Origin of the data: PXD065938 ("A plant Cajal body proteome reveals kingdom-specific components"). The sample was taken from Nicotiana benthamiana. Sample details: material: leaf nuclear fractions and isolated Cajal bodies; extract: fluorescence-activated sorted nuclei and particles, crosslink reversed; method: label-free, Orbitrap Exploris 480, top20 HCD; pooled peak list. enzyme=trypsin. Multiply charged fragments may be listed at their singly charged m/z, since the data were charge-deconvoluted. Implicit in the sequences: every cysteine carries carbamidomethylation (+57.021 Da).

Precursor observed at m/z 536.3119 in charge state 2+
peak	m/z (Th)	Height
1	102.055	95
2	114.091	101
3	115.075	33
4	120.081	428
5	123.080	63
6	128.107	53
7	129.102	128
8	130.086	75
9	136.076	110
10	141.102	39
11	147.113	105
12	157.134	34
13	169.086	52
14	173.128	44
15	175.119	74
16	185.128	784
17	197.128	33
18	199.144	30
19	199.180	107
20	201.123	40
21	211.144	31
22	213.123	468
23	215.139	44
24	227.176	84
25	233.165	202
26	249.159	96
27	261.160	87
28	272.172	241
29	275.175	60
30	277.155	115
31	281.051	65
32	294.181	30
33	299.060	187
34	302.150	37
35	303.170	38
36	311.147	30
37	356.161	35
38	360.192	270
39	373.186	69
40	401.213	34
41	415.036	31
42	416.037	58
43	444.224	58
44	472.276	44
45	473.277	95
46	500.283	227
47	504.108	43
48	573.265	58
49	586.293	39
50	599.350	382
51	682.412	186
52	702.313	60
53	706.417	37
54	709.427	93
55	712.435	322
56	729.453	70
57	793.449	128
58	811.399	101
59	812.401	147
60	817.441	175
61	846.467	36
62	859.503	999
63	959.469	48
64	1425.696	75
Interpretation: (+26.02)-SVFLVVEPR
Conf.: favoured
Alternative assignments: -
Neutral mass: 1070.609 Da
Matched peaks:
- 175.119: y1
- 272.172: y2
- 401.213: y3
- 500.283: y4
- 599.350: y5
- 712.435: y6
- 859.503: y7
- 213.123: b2
- 360.192: b3
- 473.277: b4
- 185.128: a2
- 199.144: internal-VV
- 233.165: internal-FL-CO
- 261.160: internal-FL
- 102.055: imm. E
- 120.081: imm. F